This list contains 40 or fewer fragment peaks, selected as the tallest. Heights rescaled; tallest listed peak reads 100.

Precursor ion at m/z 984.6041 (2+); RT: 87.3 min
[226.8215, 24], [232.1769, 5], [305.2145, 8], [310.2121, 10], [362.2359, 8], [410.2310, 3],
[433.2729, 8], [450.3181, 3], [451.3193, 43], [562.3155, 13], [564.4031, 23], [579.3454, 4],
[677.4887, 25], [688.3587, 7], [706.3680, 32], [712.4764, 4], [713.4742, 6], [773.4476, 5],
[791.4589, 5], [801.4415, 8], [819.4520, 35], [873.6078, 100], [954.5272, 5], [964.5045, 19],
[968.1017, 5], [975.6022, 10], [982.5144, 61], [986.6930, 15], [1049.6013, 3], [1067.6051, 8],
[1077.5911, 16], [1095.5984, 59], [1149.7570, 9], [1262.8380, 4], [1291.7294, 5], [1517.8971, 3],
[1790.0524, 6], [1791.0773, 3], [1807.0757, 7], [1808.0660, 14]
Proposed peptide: none found

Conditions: The proteins underwent trypsin digestion. These spectra were measured on Orbitrap Fusion Lumos.